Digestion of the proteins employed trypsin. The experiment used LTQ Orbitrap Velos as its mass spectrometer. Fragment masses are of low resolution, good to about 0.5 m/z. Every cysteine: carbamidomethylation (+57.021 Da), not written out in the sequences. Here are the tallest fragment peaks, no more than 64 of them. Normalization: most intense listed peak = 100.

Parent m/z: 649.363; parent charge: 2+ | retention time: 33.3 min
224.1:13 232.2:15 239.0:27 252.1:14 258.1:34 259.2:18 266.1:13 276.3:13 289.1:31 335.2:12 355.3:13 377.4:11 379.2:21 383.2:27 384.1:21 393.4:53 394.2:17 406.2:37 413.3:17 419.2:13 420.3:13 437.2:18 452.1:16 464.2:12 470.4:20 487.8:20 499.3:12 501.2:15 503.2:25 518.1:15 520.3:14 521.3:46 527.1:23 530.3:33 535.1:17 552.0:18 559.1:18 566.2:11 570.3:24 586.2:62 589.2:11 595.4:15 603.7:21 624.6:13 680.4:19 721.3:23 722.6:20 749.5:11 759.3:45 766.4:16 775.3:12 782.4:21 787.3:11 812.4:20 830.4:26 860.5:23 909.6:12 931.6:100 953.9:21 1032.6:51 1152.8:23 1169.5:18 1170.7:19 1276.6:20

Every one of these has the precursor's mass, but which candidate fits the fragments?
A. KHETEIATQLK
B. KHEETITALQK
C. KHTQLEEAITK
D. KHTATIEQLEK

KHTATIEQLEK, choice D.

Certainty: 99%
Fragment matches: b2 266.1, y2 276.3, b4-18 420.3, y4-18 499.3, b5-18 521.3, y6 759.3, y7 860.5, b8 909.6, y8 931.6, y9 1032.6, y10 1169.5